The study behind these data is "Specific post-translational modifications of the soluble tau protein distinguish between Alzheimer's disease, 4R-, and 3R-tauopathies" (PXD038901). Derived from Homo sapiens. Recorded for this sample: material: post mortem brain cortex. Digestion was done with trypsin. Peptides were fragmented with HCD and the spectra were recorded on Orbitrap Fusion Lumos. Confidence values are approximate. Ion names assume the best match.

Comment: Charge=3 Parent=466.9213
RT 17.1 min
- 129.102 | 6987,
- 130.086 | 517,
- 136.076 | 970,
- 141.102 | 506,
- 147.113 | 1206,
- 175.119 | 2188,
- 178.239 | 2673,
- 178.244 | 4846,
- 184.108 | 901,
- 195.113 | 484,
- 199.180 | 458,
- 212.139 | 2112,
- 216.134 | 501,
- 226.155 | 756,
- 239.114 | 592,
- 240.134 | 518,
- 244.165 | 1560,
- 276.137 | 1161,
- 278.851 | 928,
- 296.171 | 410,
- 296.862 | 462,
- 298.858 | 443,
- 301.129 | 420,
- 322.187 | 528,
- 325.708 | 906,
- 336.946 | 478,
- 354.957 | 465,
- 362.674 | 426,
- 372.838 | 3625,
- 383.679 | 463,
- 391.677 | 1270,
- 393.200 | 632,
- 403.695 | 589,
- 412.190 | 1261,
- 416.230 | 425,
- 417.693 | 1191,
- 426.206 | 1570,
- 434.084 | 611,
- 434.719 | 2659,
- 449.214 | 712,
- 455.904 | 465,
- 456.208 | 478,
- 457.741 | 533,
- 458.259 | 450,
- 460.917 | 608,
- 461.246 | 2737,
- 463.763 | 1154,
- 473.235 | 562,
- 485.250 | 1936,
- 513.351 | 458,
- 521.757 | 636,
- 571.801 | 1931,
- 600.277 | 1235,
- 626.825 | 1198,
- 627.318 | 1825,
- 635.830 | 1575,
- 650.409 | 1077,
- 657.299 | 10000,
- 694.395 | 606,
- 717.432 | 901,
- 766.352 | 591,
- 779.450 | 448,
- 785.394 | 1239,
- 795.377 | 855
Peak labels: y1-H2O at 129.102, y1-NH3 at 130.086, y1 at 147.113, y2-H2O at 226.155, b2-NH3 at 240.134, y2 at 244.165, y5++ at 325.708, b4-NH3 at 456.208, p-H2O+++ at 460.917, p-NH3+++ at 461.246, y7++ at 463.763, b4 at 473.235, y4 at 513.351, b8++ at 521.757, y9++ at 571.801, b10++ at 626.825, y10-NH3++ at 627.318, y10++ at 635.830, y5 at 650.409, y6 at 779.450
Putative peptide: KQTDFEHRIPK
ID confidence: secure, 99%
Calculated monoisotopic mass: 1397.7415 Da | Precursor mass error: +0.4 ppm | Bond coverage: 9 of 10 | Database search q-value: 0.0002 | Protein: ATP-dependent 6-phosphofructokinase, platelet type (PFKP, Q01813) | Protein's organism: Homo sapiens | Neutral mass: 1397.742 Da | Order not shown by the fragments: T3-D4